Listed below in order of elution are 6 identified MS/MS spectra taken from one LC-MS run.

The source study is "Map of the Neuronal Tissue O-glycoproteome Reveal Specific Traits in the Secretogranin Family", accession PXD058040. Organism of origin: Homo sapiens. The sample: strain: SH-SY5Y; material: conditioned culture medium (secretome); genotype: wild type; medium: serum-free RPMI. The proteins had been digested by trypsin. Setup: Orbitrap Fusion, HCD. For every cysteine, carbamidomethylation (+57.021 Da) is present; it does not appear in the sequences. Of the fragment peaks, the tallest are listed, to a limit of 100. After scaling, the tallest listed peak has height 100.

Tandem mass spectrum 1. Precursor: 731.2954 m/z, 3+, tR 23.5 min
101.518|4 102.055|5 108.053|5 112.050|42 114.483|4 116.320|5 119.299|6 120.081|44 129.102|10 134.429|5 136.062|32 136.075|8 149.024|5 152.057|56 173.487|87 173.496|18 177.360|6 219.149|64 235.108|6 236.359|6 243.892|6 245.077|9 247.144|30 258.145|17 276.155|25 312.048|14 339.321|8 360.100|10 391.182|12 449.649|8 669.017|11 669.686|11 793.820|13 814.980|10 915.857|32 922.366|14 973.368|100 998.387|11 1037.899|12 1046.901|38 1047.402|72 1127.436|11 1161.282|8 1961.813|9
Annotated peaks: 102.055 E immonium; 120.081 F immonium; 129.102 y1-H2O; 136.075 Y immonium; 219.149 a2; 235.108 int(YA); 245.077 int(DE); 247.144 b2; 258.145 y2-H2O; 276.155 y2; 360.100 int(DDE); 391.182 y3; 793.820 y13²⁺; 915.857 y15²⁺; 973.368 y16²⁺; 998.387 y8; 1037.899 y17-H2O²⁺; 1046.901 y17²⁺; 1047.402 y17²⁺ 13C; 1127.436 y9
Candidate: VFDDESDEKEDEEYADEK (confidence 90%)

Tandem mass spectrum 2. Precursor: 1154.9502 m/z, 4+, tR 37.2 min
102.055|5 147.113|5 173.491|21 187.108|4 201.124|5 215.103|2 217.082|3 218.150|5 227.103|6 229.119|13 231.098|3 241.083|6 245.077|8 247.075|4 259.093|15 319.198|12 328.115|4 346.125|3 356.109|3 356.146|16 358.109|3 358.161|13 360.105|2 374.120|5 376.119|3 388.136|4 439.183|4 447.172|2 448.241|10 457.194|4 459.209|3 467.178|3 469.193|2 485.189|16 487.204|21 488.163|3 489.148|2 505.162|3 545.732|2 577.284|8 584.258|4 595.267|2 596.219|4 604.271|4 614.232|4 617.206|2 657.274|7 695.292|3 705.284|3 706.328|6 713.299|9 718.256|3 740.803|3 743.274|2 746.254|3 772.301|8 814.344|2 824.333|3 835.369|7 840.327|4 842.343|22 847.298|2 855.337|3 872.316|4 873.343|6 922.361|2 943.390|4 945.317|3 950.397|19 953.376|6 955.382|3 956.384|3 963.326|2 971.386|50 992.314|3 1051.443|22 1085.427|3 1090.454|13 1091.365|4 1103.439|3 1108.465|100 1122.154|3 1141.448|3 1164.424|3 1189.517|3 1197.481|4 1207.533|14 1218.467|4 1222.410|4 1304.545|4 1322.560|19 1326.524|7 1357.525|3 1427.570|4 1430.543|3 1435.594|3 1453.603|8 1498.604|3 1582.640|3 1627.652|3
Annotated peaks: 102.055 E immonium; 147.113 y1; 187.108 int(DV-CO); 201.124 a2; 215.103 int(DV); 217.082 int(DT); 218.150 y2; 227.103 int(EP); 229.119 b2; 231.098 int(ET); 241.083 int(EE-H2O); 245.077 int(ED); 247.075 int(MD); 259.093 int(EE); 319.198 y3; 328.115 int(EDT-H2O); 346.125 int(EDT); 356.109 int(EDE-H2O); 356.146 int(EEP); 358.109 int(EMD-H2O); 358.161 b3; 360.105 int(DED); 374.120 int(EDE); 376.119 int(EMD); 388.136 int(EEE); 447.172 int(EDTT); 448.241 y4; 457.194 int(PEET); 459.209 a4; 469.193 b4-H2O; 485.189 int(EEEP); 487.204 b4; 488.163 int(QDED); 489.148 int(DEDE); 505.162 int(DEEM); 545.732 y10-H2O²⁺; 577.284 y5; 584.258 b5; 595.267 y11-H2O²⁺; 604.271 y11²⁺; 657.274 int(PEETAE); 695.292 b6-H2O; 706.328 y6; 713.299 b6; 814.344 a7; 824.333 b7-H2O; 835.369 y7; 842.343 b7; 943.390 a8; 950.397 y8; 953.376 b8-H2O; 971.386 b8; 1051.443 y9; 1090.454 y10-H2O; 1108.465 y10; 1189.517 y11-H2O; 1197.481 b10; 1207.533 y11; 1304.545 y12-H2O; 1322.560 y12; 1326.524 b11; 1427.570 b12; 1435.594 y13-H2O; 1453.603 y13; 1498.604 b13; 1582.640 y14; 1627.652 b14
Candidate: VEEEPEEEPEETAEDTTEDTEQDEDEEMDVGTDEEEETAK (confidence 99%)

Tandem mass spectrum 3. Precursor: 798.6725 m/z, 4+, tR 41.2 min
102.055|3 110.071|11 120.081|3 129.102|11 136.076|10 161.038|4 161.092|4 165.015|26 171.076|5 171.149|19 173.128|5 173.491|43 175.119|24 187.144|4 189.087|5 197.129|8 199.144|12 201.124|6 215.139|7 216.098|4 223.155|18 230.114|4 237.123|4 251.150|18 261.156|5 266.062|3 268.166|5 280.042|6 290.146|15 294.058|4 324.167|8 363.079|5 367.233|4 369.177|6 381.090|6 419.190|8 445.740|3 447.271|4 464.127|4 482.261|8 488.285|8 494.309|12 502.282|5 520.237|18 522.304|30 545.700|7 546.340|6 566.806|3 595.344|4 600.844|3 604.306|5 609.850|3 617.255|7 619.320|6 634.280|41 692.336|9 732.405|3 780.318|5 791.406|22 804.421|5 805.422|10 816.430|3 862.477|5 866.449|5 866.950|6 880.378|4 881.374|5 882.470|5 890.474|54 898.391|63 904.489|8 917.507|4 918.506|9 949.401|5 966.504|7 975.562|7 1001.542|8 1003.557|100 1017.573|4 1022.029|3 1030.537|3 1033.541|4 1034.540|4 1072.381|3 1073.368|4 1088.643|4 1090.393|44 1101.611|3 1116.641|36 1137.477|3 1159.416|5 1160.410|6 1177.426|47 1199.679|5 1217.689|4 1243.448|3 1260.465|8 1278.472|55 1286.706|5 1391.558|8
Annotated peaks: 110.071 H immonium; 129.102 y1-H2O; 223.155 a2; 237.123 y4-NH3²⁺; 251.150 b2; 261.156 y2; 447.271 b4; 546.340 b5; 566.806 b11²⁺; 604.306 y5; 804.421 y7; 866.449 y16²⁺; 866.950 y16²⁺ 13C; 917.507 y8; 966.504 y18²⁺; 1022.029 y19-NH3²⁺; 1030.537 y19²⁺; 1033.541 b10; 1034.540 b10 13C; 1116.641 y10
Candidate: HIPVVTQGSNVQSLTQDDGVAKLSINTQNK (confidence 90%)

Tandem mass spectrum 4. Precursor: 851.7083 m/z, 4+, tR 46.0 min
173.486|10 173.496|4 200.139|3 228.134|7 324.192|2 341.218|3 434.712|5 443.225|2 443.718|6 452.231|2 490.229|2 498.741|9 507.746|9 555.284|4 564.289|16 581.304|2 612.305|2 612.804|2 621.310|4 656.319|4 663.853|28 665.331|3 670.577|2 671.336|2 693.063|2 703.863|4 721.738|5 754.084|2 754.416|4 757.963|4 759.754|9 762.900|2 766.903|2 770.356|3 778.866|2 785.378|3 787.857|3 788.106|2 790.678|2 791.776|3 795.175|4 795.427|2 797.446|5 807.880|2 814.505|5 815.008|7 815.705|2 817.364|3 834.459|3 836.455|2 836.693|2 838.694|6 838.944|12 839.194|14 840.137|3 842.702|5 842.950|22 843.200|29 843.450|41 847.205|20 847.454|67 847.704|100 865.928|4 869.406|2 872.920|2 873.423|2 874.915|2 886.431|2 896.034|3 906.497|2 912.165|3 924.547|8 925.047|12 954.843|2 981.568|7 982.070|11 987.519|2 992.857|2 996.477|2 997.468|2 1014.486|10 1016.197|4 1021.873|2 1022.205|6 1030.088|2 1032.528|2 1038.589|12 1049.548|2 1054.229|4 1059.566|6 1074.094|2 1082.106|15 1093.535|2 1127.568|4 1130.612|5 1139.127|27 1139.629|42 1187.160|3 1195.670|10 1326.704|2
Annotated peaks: 200.139 a2; 228.134 b2; 324.192 b3-NH3; 341.218 b3; 443.225 int(QLNS); 671.336 b6; 721.738 y20³⁺; 757.963 y14²⁺; 759.754 y21³⁺; 785.378 b7; 797.446 y22³⁺; 814.505 y15²⁺; 815.008 y15²⁺ 13C; 840.137 y23³⁺; 847.205 precursor-H2O⁴⁺; 847.454 precursor-NH3⁴⁺; 847.704 precursor-NH3⁴⁺ 13C; 869.406 b8-NH3; 886.431 b8; 896.034 y16²⁺; 924.547 y17²⁺; 925.047 y17²⁺ 13C; 954.843 y26³⁺; 981.568 y18²⁺; 982.070 y18²⁺ 13C; 992.857 y27³⁺; 996.477 b9-H2O; 997.468 b9-NH3; 1014.486 b9; 1021.873 y28³⁺; 1022.205 y28³⁺ 13C; 1038.589 y19²⁺; 1059.566 y29³⁺; 1082.106 y20²⁺; 1127.568 b10; 1130.612 y21-NH3²⁺; 1139.127 y21²⁺; 1139.629 y21²⁺ 13C; 1187.160 y22-NH3²⁺; 1195.670 y22²⁺
Candidate: QVLSNENTQLNSNNGYLSTVTIKIPASKELK (confidence 99%)

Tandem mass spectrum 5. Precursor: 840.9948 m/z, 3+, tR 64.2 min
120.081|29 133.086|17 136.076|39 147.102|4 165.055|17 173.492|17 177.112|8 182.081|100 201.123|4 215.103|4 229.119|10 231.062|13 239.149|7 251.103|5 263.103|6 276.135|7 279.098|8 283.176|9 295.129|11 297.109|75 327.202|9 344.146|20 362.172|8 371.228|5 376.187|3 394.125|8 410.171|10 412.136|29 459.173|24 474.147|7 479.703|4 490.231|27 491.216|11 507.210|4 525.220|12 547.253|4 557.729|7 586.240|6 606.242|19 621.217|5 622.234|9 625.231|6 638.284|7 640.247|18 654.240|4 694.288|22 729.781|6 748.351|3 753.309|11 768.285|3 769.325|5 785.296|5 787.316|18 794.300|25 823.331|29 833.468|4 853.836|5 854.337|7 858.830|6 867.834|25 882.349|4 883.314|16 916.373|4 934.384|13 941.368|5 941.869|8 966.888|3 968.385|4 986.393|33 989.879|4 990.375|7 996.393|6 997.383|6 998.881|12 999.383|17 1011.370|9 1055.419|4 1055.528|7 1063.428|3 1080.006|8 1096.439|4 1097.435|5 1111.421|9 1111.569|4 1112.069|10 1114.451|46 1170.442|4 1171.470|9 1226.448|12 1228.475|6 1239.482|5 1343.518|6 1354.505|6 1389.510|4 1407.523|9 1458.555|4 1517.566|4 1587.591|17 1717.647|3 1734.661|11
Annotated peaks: 120.081 F immonium; 136.076 Y immonium; 182.081 y1; 201.123 int(DL-CO); 215.103 b2; 229.119 int(DL); 231.062 int(DD); 263.103 int(DF); 276.135 int(FQ); 279.098 y2-H2O; 297.109 y2; 344.146 int(DLD); 362.172 b3; 376.187 int(FDL); 394.125 y3-H2O; 410.171 int(FFD); 412.136 y3; 459.173 int(DLDD); 490.231 b4; 491.216 int(FDLD); 507.210 y4-H2O; 525.220 y4; 547.253 b5; 622.234 y5-H2O; 640.247 y5; 694.288 b6; 787.316 y6; 823.331 b7; 916.373 y7-H2O; 934.384 y7; 968.385 b8-H2O; 986.393 b8; 1063.428 y8; 1096.439 b9-H2O; 1097.435 b9-NH3; 1114.451 b9; 1171.470 b10; 1343.518 b12; 1389.510 y12-H2O; 1407.523 y12; 1458.555 b13; 1517.566 y13-H2O; 1587.591 b14; 1717.647 b15-NH3; 1734.661 b15
Candidate: VDFQGM[Oxidation]EYQGGDDEFFDLDDY (confidence 99%)

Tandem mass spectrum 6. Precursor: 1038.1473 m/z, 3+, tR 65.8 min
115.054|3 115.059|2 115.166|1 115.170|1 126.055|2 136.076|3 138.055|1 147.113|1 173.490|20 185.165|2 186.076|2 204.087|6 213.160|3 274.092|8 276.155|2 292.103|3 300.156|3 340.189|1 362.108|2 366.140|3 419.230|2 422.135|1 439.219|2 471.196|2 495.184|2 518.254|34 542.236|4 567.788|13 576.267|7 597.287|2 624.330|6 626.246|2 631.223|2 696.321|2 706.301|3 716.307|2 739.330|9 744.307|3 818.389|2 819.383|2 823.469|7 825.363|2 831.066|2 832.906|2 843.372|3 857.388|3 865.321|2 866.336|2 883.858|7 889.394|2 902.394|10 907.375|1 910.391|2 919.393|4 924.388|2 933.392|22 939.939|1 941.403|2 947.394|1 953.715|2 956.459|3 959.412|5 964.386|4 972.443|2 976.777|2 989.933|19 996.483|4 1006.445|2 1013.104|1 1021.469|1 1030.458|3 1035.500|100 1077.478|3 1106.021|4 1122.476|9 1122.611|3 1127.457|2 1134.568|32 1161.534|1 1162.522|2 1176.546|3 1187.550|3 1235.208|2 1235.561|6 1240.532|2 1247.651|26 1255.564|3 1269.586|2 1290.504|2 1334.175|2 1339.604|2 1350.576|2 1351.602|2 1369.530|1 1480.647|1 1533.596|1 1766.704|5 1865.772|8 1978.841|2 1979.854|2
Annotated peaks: 136.076 Y immonium; 147.113 y1; 185.165 int(VI-CO); 213.160 int(VI); 276.155 y2; 300.156 b3; 340.189 int(PLE); 439.219 y3; 518.254 y8²⁺; 567.788 y9²⁺; 576.267 b5; 597.287 int(PLEQE); 624.330 y10²⁺; 696.321 y5; 739.330 b6; 825.363 y6; 902.394 b7; 941.403 b8-H2O; 959.412 b8; 976.777 y24³⁺; 1035.500 y8; 1106.021 y19²⁺; 1122.476 b9; 1134.568 y9; 1187.550 y20²⁺; 1235.561 b10; 1247.651 y10; 1766.704 b15; 1865.772 b16
Candidate: AIDFEYYGYLDEDDGVIVPLEQEYEK (confidence 99%)